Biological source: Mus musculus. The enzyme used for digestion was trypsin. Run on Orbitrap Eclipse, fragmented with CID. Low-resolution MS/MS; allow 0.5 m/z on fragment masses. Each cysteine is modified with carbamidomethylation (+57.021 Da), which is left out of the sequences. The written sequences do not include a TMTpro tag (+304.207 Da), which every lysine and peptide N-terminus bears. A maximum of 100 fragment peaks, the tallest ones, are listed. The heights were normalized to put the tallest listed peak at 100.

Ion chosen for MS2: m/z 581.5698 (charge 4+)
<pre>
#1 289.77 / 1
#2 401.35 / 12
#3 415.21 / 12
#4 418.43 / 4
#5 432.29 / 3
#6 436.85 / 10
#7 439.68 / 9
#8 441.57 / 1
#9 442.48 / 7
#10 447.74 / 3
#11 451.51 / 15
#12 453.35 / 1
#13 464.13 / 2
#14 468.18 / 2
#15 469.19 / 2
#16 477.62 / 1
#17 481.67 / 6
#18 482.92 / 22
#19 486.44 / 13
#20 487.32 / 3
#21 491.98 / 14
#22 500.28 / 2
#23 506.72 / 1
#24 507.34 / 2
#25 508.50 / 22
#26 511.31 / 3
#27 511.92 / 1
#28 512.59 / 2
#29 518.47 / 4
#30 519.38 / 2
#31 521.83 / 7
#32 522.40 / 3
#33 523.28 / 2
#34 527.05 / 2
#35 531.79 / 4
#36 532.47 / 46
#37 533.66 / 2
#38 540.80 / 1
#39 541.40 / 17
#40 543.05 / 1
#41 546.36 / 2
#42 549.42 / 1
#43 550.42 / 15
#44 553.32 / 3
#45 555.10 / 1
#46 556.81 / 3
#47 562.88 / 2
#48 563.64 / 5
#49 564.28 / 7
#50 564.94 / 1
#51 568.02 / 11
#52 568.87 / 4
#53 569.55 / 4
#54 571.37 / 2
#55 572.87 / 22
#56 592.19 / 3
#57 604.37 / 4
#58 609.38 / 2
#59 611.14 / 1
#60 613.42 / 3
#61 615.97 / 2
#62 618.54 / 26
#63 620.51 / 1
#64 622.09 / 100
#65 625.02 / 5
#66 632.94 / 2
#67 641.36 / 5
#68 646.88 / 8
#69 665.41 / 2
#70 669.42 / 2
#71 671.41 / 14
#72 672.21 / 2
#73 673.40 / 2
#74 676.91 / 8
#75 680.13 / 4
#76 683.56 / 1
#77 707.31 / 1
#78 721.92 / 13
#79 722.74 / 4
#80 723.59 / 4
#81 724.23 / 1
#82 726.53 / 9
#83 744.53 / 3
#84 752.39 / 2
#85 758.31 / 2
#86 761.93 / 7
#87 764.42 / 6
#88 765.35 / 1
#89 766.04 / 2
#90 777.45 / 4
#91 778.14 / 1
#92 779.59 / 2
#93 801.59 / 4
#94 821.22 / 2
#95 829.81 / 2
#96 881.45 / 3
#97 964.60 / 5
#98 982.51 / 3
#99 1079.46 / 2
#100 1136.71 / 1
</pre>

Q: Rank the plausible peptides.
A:
  ICSSETVAEAVANHVK, probability 0.99

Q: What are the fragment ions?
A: 622.09 is y9++ | 532.47 is y2-H2O | 541.40 is b7++ | 451.51 is y1 | 550.42 is y2 | 491.98 is b6++ | 671.41 is y10++ | 486.44 is y6++ | 721.92 is y11++ | 415.21 is y9+++ | 401.35 is y4++ | 568.02 is b8-H2O++ | 436.85 is y5++ | 726.53 is b11++ | 676.91 is b10++ | 761.93 is b12++ | 641.36 is b9++ | 418.43 is b1 | 801.59 is y4 | 881.45 is b5 | 982.51 is b6 | 752.39 is b4 | 665.41 is b3 | 533.66 is y2-H2O isotope

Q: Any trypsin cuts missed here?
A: None were missed.